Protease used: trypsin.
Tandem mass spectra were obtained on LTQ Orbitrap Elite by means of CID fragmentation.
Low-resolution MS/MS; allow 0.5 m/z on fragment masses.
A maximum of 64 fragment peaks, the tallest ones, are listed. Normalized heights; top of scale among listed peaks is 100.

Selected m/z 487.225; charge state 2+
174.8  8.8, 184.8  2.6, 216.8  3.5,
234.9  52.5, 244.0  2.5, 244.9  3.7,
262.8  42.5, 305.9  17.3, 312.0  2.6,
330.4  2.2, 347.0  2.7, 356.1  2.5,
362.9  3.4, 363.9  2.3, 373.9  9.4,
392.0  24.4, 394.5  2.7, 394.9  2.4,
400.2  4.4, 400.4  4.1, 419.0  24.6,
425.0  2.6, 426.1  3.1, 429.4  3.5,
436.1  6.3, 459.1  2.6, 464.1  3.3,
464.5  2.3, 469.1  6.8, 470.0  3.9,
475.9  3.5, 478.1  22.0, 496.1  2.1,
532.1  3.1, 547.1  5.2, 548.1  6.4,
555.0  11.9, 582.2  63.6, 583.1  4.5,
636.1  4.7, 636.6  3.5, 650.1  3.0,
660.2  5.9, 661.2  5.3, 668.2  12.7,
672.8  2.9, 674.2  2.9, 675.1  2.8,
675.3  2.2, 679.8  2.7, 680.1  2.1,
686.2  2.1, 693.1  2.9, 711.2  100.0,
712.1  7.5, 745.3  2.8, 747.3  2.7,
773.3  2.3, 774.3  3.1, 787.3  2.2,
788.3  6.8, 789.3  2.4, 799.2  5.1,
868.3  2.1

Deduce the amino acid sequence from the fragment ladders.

Since the precursor at m/z 487.225 has charge 2+, its neutral mass is 972.435 Da.

The y ladder begins at 19.018 (water plus a proton) and is read from the C-terminus:
y1 174.8: +155.8 = R
y2 305.9: +131.1 = M
y3 419.0: +113.1 = L/I
y4 582.2: +163.2 = Y
y5 711.2: +129.0 = E
Difference between MH+ and the last y ion: 262.2 = a mass that would fit D + F, or D + M(+15.99), or M + M, or V + Y

b ladder as read from the N-terminus, with a proton (1.007) as the base:
b2 262.8: +261.8 = a mass that would fit D + F, or D + M(+15.99), or M + M, or V + Y
b3 392.0: +129.2 = E
b4 555.0: +163.0 = Y
b5 668.2: +113.2 = L/I
b6 799.2: +131.0 = M
From the last b ion to the whole peptide (MH+, less water): 156.2 = R

Together the steps give [gap 261.8]EYLMR, with each open stretch written as its mass. L is written for L/I.

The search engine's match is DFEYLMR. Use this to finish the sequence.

261.8 Da is DF, whose residues add up to 262.095.
Its calculated mass is 972.438 Da, and the precursor gives 972.435.

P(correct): 99%
Peak labels:
174.8	y1
305.9	y2
419.0	y3
582.2	y4
711.2	y5
262.8	b2
392.0	b3
555.0	b4
668.2	b5
799.2	b6
693.1	y5-H2O
244.9	b2-H2O
373.9	b3-H2O
650.1	b5-H2O
234.9	a2
478.1	prec-H2O^2+
583.1	y4 isotope
712.1	y5 isotope